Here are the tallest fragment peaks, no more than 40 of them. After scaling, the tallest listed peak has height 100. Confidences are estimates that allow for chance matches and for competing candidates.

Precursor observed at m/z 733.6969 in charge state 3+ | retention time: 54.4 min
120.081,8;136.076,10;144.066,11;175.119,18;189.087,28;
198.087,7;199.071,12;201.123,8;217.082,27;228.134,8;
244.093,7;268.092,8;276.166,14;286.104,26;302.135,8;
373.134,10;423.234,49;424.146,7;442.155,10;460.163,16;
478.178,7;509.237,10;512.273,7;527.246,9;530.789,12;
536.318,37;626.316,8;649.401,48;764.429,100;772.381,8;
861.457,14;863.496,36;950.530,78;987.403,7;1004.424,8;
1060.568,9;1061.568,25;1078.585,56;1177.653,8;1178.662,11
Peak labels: 764.429 [y6+], 950.530 [y8+], 1078.585 [y9+], 423.234 [y3+], 649.401 [y5+], 536.318 [y4+], 863.496 [y7+], 189.087 [a2+], 217.082 [b2+], 286.104 [b3-H2O+], 1061.568 [y9-NH3+], 175.119 [y1+], 460.163 [b5-H2O+], 276.166 [y2+], 861.457 [y16++], 199.071 [b2-H2O+], 530.789 [y9-H2O++], 1178.662 [y10+ iso1], 373.134 [b4-H2O+], 1060.568 [y9-H2O+], 201.123 [int(TV)], 120.081 [imm(F)], 1004.424 [b11-H2O+], 1177.653 [y10+], 302.135 [int(SVD)], 228.134 [int(VQ)], 478.178 [b5+]
Candidates, best first: {"DTSSSPTTGSTVQSVDLIFTR": "high"}
Modified residues: none | Elemental formula: C92H151N25O37 | Calculated monoisotopic mass: 2198.0703 Da | Mass error: -0.6 ppm | Bonds covered: 12 of 20 | Species: Homo sapiens | Precursor neutral mass: 2198.069 Da | Residues whose order the peaks leave open: D1-T2, P6-T11

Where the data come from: This one is from Homo sapiens. Digestion protease: trypsin. Tandem mass spectra were obtained by HCD.